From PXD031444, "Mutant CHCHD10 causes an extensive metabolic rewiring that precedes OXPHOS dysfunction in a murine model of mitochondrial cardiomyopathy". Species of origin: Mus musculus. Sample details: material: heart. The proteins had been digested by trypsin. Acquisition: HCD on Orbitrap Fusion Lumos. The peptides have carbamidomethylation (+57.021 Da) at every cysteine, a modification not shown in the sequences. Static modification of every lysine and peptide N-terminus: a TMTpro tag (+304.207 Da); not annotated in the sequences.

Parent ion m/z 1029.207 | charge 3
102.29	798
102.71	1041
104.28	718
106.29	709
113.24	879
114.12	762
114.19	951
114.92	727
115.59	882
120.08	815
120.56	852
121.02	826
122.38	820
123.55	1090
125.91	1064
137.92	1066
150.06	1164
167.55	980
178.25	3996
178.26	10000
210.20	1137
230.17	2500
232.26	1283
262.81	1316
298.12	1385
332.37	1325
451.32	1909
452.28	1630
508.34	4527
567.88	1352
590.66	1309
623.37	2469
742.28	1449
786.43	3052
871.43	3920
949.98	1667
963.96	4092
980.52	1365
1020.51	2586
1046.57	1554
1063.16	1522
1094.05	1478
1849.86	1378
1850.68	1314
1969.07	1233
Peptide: FSPDGNRFATASADGQIFIYDGK (90%)
Mods: only the fixed ones; Molecular formula: C127[13C]14H211N31[15N]4O42; Monoisotopic mass: 3084.5802 Da; Share of listed intensity explained: 34%; Cleavages seen: 9 of 22; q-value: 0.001; Neutral mass: 3084.599 Da; Order not fixed by the main ion series: S2-D14, G15-Q16
Marked peaks: imm. F 120.08, y1 451.32, b1 452.28, y2 508.34, y3 623.37, y4 786.43, b14^2+ 871.43, b16^2+ 963.96, b17^2+ 1020.51, b18^2+ 1094.05